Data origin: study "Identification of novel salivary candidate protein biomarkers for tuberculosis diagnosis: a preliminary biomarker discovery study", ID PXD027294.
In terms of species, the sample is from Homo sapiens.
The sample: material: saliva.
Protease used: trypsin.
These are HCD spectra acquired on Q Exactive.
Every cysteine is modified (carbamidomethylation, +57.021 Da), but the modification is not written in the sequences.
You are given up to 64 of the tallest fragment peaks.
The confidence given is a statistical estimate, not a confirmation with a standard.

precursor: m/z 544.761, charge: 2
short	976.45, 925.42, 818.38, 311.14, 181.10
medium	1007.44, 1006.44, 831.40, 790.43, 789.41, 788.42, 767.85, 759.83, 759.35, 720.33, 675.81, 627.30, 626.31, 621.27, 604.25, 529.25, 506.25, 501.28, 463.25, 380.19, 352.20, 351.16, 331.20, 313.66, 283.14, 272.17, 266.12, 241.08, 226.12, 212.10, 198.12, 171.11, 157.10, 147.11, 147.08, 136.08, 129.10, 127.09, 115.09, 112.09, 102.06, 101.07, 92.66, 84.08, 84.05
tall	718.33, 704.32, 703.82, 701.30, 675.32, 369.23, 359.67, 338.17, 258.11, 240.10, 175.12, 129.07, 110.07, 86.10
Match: EQLPDK(carb)CR, fairly high
Modifications: carbamylation on K6
Elemental formula: C43H73N15O16S
Theoretical neutral mass: 1087.5080 Da
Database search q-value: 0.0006
Assigned peaks: 84.05 Imm-E-H2O, 86.10 Imm-L/I, 101.07 Imm-Q, 102.06 a1, 112.09 Imm-R-NH3, 175.12 y1, 240.10 b2-H2O, 241.08 b2-NH3, 258.11 b2, 311.14 y4^2, 351.16 y5-NH3^2, 359.67 y5^2, 506.25 y3, 604.25 y4-NH3, 621.27 y4, 701.30 y5-NH3, 718.33 y5, 831.40 y6